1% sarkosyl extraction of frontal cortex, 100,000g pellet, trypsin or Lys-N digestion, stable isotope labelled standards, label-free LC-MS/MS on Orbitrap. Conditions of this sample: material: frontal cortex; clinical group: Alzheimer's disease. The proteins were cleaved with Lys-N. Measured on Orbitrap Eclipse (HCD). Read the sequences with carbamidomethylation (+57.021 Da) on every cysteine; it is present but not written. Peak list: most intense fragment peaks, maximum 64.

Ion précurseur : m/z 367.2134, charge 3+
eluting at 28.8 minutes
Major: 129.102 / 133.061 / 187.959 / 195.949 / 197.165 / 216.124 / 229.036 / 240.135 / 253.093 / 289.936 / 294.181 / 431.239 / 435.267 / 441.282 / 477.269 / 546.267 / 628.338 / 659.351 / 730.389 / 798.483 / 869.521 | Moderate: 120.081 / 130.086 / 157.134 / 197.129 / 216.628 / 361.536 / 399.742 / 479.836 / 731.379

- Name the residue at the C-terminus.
  Lysine, K.

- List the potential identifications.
  KQLALDHFK (99%)

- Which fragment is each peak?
  294.181	y2
431.239	y3
216.124	y3++
546.267	y4
659.351	y5
730.389	y6
441.282	b4
129.102	y1-H2O
130.086	y1-NH3
240.135	b2-NH3
120.081	b2-H2O++
361.536	precursor-NH3+++

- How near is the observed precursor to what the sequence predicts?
  Calculated m/z: 367.2135; error: -0.2 ppm.

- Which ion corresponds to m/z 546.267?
  m/z 546.267, ion y4, the last 4 residues (DHFK), charge 1+.

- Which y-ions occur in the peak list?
  y2, y3, y4, y5 and y6.